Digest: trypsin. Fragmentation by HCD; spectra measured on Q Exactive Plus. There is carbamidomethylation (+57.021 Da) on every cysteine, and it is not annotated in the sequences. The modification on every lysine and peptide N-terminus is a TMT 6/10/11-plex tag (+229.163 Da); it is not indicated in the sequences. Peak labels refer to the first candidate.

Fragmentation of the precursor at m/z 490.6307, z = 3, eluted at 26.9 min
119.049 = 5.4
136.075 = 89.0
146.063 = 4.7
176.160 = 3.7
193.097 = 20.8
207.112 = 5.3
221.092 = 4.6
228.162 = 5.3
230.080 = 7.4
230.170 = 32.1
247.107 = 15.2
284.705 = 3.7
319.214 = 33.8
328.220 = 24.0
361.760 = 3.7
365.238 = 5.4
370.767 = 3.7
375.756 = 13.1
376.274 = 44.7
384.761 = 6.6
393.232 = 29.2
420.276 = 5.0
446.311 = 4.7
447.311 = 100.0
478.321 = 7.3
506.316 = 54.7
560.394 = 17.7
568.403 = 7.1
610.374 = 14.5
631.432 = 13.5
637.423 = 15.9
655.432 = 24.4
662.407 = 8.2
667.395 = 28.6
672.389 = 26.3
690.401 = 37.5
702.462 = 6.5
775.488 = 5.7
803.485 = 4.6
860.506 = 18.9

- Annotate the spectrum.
  376.27  y1 +K
447.31  y2 +A
610.37  y3 +Y
667.40  y4 +G
393.23  b1 +Y
506.32  b2 +L
690.40  b4 +PS
803.49  b5 +L
860.51  b6 +G
672.39  b4-H2O
365.24  a1
478.32  a2
662.41  a4
775.49  a5
193.10  internal-GY-CO
221.09  internal-GY
136.08  Imm-Y
230.17  intact tag

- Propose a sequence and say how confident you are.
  {"YLPSLGYAK": 0.99}

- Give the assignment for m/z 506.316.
  The peak at m/z 506.316 comes from b2, that is, the first 2 residues (YL), charge 1+.

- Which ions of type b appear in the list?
  b1, b2, b4, b5 and b6.